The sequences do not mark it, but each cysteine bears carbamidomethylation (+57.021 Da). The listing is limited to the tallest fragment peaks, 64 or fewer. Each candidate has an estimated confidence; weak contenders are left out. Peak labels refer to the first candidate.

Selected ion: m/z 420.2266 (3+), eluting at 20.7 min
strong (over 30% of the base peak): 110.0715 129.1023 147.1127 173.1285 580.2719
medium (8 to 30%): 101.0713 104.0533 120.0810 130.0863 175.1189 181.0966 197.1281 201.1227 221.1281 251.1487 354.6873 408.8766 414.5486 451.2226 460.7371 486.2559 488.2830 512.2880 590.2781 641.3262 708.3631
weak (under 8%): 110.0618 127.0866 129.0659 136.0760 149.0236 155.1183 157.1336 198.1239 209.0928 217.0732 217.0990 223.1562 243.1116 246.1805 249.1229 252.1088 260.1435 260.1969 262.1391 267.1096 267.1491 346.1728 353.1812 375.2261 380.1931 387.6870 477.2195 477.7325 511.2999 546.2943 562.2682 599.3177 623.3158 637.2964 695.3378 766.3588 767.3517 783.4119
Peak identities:
  101.07 Imm-Q
  110.07 Imm-H
  127.09 a1
  129.10 y1-H2O
  130.09 y1-NH3
  147.11 y1
  198.12 a2
  209.09 b2-NH3
  260.20 y2
  414.55 precursor-NH3^3
  460.74 y8^2
  511.30 y4
  783.41 y7
Rank 1: (+26)-QALHSGQNHLK (confidence 50%)
Measured neutral mass: 1257.658 Da

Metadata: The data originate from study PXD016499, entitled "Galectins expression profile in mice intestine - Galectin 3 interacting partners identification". In terms of species, the sample is from Mus musculus. Recorded for this sample: strain: C57BL/6; material: jejunum enterocytes. Proteolysis: trypsin. Spectra were acquired by HCD fragmentation.